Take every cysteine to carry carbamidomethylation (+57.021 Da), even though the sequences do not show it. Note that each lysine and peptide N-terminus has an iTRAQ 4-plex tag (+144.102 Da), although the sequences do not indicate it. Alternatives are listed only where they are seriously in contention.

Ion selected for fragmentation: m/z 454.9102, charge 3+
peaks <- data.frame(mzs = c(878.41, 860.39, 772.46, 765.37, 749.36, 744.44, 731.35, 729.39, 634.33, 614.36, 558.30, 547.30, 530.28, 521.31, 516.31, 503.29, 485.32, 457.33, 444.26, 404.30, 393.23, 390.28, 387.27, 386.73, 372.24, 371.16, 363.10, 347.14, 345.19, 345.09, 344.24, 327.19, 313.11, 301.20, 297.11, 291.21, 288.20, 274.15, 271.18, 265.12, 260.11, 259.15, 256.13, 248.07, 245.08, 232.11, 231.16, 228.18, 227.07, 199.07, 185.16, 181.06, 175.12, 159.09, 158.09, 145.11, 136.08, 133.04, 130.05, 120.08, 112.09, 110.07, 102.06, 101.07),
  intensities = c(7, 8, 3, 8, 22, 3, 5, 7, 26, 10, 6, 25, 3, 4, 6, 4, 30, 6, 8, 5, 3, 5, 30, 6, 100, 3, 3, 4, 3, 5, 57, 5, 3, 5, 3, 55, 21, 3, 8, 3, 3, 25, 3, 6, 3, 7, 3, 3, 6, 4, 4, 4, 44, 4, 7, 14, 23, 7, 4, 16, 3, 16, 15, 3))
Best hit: GGIIEDSCVLR - secure, 99%
Modified residues: only the fixed ones | Mass error: -0.5 ppm | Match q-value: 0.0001 | Source protein: T-complex protein 1 subunit gamma (Cct3, P80318) | Taxon: Mus musculus | Neutral mass: 1361.709 Da
Labelled peaks:
102.06  imm(E)
112.09  imm(R-NH3)
133.04  imm(C(cam))
145.11  whole tag
158.09  y1-NH3
175.12  y1
227.07  ED-H2O internal
231.16  a2
232.11  CV-CO internal
245.08  ED internal
248.07  SC internal
259.15  b2
260.11  CV internal
271.18  y2-NH3
274.15  y4++
288.20  y2
344.24  a3
345.09  DSC-H2O internal
347.14  SCV internal
363.10  DSC internal
372.24  b3
387.27  y3
457.33  a4
485.32  b4
530.28  y4-NH3
547.30  y4
614.36  b5
634.33  y5
729.39  b6
731.35  y6-H2O
749.36  y6
860.39  y7-H2O
878.41  y7

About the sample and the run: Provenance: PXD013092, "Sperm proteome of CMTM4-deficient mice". Sample source (organism): Mus musculus. The sample: material: sperm; itraq mix: Cmtm4 knockout and wild type. Digestion enzyme: trypsin. Instrument of acquisition: Q Exactive.